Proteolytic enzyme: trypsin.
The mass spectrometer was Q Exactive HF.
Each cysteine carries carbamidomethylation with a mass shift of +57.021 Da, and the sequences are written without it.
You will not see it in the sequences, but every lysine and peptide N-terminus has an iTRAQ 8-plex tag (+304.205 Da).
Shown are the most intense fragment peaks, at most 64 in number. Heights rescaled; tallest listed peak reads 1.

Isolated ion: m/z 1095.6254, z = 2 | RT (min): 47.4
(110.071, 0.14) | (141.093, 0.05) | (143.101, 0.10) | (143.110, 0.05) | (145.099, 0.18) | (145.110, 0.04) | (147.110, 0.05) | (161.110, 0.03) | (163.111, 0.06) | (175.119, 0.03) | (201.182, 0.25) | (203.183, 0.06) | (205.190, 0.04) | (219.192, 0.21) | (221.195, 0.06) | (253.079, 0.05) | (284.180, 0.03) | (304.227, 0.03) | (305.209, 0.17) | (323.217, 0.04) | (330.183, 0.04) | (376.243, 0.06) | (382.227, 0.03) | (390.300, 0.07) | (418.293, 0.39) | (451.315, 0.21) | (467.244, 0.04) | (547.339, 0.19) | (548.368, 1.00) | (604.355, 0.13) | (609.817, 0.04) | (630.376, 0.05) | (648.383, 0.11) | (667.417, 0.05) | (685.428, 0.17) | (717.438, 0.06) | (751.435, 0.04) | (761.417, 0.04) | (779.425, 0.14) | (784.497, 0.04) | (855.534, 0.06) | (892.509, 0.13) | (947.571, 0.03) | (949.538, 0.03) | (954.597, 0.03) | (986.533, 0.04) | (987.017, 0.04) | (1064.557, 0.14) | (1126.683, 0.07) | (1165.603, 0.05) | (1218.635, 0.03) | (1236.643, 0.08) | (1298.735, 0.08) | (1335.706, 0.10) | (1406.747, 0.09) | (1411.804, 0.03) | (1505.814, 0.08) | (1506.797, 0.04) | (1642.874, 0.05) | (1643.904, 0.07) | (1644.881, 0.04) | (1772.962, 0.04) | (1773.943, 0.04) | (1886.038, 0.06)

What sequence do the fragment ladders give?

From precursor m/z 1095.6254 and charge 2+, the neutral mass comes to 2189.236 Da.

y ladder, starting at 19.018 for water plus a proton, read from the C-terminus:
y1 451.315: +432.297 = K(+304.21)
y2 548.368: +97.053 = P
y3 685.428: +137.060 = H
y4 784.497: +99.069 = V
y5 855.534: +71.037 = A
y6 954.597: +99.063 = V
y8 1126.683: +172.086 = maybe A + T; order not shown
y10 1298.735: +172.052 = maybe D + G; order not shown
y11 1411.804: +113.069 = L/I
y13 1643.904: +232.100 = maybe M + T; order not shown
y14 1772.962: +129.058 = E
Remaining mass between the last y ion and MH+: 417.28 = L/I with the terminal +304.21

b ions: N-terminus first, starting mass one proton (1.007):
b1 418.293: +417.286 = L/I with the terminal +304.21
b2 547.339: +129.046 = E
b3 648.383: +101.044 = T
b4 779.425: +131.042 = M
b5 892.509: +113.084 = L/I
b6 949.538: +57.029 = G
b7 1064.557: +115.019 = D
b8 1165.603: +101.046 = T
b9 1236.643: +71.040 = A
b10 1335.706: +99.063 = V
b11 1406.747: +71.041 = A
b12 1505.814: +99.067 = V
b13 1642.874: +137.060 = H
Final b -> MH+ less water: 529.36 = maybe K(+304.21) + P; order not shown

The matching sequence is IETMLGDTAVAVHPK, which has a calculated mass of 2189.234 Da. The ladders do not distinguish L from I.

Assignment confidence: very high
Peak labels: 110.071 Imm-H; 305.209 cleaved tag; 390.300 a1; 418.293 b1; 451.315 y1; 547.339 b2; 548.368 y2; 630.376 b3-H2O; 648.383 b3; 667.417 y3-H2O; 685.428 y3; 751.435 a4; 761.417 b4-H2O; 779.425 b4; 784.497 y4; 855.534 y5; 892.509 b5; 949.538 b6; 954.597 y6; 1064.557 b7; 1126.683 y8; 1165.603 b8; 1218.635 b9-H2O; 1236.643 b9; 1298.735 y10; 1335.706 b10; 1406.747 b11; 1411.804 y11; 1505.814 b12; 1642.874 b13; 1643.904 y13; 1772.962 y14